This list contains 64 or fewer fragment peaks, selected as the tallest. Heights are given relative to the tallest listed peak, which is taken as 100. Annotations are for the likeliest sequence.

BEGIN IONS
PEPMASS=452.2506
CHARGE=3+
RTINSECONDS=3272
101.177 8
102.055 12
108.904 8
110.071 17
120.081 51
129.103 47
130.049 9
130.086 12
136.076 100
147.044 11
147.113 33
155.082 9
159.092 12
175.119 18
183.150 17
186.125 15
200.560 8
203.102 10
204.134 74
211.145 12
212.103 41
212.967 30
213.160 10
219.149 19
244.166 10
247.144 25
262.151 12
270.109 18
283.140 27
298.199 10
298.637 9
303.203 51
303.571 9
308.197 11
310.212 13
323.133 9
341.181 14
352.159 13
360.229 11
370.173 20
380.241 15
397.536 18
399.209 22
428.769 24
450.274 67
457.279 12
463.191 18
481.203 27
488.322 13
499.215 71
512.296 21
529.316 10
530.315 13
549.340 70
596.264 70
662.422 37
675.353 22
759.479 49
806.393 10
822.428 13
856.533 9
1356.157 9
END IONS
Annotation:
147.113 → y1 +K
204.134 → y2 +G
303.203 → y3 +V
450.274 → y4 +F
549.340 → y5 +V
662.422 → y6 +L
759.479 → y7 +P
380.241 → y7++
856.533 → y8 +P
428.769 → y8++
212.103 → b2 +PN
283.140 → b3 +A
370.173 → b4 +S
499.215 → b5 +E
596.264 → b6 +P
129.103 → y1-H2O
130.086 → y1-NH3
186.125 → y2-H2O
352.159 → b4-H2O
481.203 → b5-H2O
183.150 → internal PL-CO
211.145 → internal PL
213.160 → internal LV
219.149 → internal VF-CO
247.144 → internal VF
308.197 → internal PPL
310.212 → internal PLV
360.229 → internal LVF
457.279 → internal PLVF
102.055 → E immonium
120.081 → F immonium
Peptide call: PNASEPPLVFVGK (0.99)
Modified residues: none
Calculated mass: 1353.7293 Da
Intensity explained: 66%
Species: Bos taurus
Precursor neutral mass: 1353.730 Da
Cleavage: one end was not made by the enzyme
Order not shown by the fragments: P1-N2

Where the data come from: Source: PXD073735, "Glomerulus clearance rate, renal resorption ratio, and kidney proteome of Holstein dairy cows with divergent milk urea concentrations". Organism: Bos taurus. The sample: strain: German Holstein; material: kidney cortex and medulla; medium: total mixed ration, 15% crude protein. The sample was digested using trypsin. Instrument used: Q Exactive HF.